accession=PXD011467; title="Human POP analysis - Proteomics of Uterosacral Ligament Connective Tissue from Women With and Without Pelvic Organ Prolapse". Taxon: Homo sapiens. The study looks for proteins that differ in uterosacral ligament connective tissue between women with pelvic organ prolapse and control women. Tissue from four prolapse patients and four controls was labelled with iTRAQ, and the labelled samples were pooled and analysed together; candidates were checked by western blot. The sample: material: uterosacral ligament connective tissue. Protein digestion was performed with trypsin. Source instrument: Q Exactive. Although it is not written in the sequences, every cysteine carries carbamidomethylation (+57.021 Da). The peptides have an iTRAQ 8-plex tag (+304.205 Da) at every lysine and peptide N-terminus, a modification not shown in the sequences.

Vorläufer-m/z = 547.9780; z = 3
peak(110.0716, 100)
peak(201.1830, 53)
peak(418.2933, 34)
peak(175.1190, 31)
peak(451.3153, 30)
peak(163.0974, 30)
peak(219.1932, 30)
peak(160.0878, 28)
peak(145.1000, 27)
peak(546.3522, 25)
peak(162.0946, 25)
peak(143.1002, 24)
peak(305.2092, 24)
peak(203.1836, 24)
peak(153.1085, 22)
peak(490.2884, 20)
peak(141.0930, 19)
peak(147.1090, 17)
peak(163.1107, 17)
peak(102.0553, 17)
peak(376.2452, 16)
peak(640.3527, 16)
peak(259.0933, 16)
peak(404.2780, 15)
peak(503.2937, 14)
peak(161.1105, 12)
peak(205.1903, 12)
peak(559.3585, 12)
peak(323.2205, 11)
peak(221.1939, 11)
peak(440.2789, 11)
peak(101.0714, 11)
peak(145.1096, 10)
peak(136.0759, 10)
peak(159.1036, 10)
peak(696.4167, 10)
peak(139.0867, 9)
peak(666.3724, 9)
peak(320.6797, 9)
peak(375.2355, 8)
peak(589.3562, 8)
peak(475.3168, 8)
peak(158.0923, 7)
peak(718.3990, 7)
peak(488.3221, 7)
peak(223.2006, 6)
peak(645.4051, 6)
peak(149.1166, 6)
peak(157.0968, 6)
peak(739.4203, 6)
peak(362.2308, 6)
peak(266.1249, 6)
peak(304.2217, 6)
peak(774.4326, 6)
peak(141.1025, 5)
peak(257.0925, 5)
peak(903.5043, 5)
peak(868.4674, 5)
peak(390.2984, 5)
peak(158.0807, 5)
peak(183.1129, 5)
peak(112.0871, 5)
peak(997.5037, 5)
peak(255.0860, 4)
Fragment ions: 175.1190 = y1 +R | 375.2355 = y3 +LS | 503.2937 = y4 +Q | 640.3527 = y5 +H | 320.6797 = y5 2+ | 739.4203 = y6 +V | 868.4674 = y7 +E | 997.5037 = y8 +E | 418.2933 = b1 +L | 546.3522 = b2 +Q | 903.5043 = b5 +VEE | 158.0923 = y1-NH3 | 390.2984 = a1 | 101.0714 = Imm-Q | 102.0553 = Imm-E | 110.0716 = Imm-H | 112.0871 = Imm-R-NH3
ID: LQVEEVHQLSR
Assignment confidence: very high
Elemental formula: C64[13C]7H120N21[15N]O22
Intensity explained: 31%
Cleavages seen: 9 of 10
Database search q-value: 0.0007
From protein: Diablo IAP-binding mitochondrial protein (DIABLO, Q9NR28)
Protein positions: 192-202
Taxon: Homo sapiens
Neutral mass: 1640.912 Da